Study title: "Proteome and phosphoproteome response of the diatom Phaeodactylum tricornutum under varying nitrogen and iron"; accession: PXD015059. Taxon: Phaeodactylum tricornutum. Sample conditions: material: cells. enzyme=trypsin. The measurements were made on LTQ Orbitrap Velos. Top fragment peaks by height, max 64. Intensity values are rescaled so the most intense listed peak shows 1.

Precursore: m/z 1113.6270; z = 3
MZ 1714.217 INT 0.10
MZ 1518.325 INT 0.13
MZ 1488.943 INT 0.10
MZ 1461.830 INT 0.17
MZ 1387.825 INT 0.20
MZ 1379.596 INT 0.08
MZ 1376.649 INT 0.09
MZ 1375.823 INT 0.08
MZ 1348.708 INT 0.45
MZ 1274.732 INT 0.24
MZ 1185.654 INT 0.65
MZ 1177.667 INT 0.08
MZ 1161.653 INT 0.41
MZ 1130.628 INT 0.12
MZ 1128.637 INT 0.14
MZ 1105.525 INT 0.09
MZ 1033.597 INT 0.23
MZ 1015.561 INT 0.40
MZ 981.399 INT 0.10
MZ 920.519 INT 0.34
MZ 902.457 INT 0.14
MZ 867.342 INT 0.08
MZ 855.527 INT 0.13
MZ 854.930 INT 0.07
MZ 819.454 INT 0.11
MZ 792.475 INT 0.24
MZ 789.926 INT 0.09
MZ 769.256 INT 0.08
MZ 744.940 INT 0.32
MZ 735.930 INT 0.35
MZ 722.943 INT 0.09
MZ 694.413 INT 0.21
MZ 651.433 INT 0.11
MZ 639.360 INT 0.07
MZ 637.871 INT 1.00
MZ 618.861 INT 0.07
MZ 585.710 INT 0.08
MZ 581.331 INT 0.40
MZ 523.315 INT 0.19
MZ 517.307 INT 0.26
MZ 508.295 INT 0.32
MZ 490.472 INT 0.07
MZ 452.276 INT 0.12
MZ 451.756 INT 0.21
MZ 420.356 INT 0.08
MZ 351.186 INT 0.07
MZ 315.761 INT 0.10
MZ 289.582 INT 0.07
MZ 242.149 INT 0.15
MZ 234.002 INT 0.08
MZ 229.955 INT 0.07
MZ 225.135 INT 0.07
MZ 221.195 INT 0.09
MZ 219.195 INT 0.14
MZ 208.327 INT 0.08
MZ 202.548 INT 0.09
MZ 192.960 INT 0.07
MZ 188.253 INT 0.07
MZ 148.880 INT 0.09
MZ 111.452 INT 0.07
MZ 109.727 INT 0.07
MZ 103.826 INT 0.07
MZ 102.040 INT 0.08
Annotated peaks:
ion	m/z
y3 +K[+304.2054]SI	651.433
y5 +GF	855.527
y6 +C[+57.0215]	1015.561
y7 +I	1128.637
y8 +G	1185.654
y9 +Y	1348.708
y10 +L	1461.830
b1 +[+304.2054]-F	452.276
b2 +A	523.315
b5 +PQA	819.454
b6 +T	920.519
b7 +L	1033.597
b8 +Q	1161.653
b9 +L	1274.732
b10 +L	1387.825
Call: [+304.2054]-FAPQATLQLLTIEFLYGIC[+57.0215]GFK[+304.2054]SI (0.99)
Elemental formula: C144[13C]14H248N34[15N]2O40S
Precursor error: -0.5 ppm
Matched intensity: 37%
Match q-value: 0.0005
From protein: Uncharacterized protein (PHATRDRAFT_49764, B7GBT9)
Position in protein: 259-282